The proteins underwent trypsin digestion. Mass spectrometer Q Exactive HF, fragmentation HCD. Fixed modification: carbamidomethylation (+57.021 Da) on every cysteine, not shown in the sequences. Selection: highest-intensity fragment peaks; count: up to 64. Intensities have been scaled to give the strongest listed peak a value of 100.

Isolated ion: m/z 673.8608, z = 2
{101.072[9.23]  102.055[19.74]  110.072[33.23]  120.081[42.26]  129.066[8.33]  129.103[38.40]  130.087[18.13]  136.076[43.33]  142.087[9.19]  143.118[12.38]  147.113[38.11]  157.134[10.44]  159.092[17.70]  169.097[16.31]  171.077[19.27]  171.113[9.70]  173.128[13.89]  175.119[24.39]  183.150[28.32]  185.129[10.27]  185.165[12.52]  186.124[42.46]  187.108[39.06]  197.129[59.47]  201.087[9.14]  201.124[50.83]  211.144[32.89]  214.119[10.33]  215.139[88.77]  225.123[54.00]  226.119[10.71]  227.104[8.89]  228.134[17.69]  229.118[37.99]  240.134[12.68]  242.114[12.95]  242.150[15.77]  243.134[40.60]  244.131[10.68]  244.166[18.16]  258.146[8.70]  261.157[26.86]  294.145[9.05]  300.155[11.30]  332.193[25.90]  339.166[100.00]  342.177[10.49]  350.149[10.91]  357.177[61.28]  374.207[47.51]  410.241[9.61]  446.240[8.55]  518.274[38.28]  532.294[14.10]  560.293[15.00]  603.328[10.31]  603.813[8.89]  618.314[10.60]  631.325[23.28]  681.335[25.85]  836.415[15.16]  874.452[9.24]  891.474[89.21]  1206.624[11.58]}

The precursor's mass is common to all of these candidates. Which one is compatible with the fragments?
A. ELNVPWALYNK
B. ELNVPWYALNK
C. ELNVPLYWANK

Choice C (ELNVPLYWANK).

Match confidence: 0.99
Fragment annotation: 102.055 -> a1 | 129.103 -> y1-H2O | 130.087 -> y1-NH3 | 136.076 -> Imm-Y | 147.113 -> y1 | 159.092 -> Imm-W | 183.150 -> int(PL-CO) | 186.124 -> int(NV-CO) | 197.129 -> int(VP) | 211.144 -> int(PL) | 214.119 -> int(NV) | 215.139 -> a2 | 225.123 -> b2-H2O | 228.134 -> int(LN) | 243.134 -> b2 | 244.131 -> y2-NH3 | 261.157 -> y2 | 332.193 -> y3 | 339.166 -> b3-H2O | 350.149 -> int(YW) | 357.177 -> b3 | 374.207 -> int(PLY) | 446.240 -> y7(2+) | 518.274 -> y4 | 631.325 -> int(PLYWA) | 681.335 -> y5 | 874.452 -> y7-NH3 | 891.474 -> y7